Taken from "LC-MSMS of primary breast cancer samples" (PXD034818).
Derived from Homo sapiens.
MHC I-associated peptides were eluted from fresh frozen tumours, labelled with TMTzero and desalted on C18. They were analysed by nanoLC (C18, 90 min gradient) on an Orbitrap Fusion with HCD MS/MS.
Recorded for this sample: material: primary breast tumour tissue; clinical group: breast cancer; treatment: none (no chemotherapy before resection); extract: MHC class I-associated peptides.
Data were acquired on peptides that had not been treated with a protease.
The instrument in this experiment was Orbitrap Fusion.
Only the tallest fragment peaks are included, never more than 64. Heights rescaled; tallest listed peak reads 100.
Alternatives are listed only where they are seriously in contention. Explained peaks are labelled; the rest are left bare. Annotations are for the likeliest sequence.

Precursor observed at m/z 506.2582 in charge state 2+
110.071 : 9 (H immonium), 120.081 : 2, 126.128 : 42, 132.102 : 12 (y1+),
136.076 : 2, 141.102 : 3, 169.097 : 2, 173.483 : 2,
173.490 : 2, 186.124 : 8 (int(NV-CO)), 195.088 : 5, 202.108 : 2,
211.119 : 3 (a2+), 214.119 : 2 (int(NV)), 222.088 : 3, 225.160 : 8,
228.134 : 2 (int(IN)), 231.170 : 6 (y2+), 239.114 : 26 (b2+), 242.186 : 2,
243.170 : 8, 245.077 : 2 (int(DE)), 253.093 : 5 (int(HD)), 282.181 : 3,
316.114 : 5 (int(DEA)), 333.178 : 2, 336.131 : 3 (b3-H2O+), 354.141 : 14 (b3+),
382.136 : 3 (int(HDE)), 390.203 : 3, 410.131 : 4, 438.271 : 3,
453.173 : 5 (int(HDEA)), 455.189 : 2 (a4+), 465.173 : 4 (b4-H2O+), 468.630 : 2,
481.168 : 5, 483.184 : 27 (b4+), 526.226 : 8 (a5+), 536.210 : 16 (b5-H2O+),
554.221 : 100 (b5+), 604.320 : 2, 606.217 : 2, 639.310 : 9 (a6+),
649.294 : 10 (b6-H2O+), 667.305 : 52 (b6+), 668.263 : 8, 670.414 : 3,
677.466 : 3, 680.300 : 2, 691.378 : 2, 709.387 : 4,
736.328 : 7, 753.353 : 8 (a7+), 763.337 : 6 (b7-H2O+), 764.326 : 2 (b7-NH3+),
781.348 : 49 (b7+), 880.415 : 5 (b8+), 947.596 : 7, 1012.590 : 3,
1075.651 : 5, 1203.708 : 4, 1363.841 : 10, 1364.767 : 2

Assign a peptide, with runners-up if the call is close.
1) THDEAINVL (99%)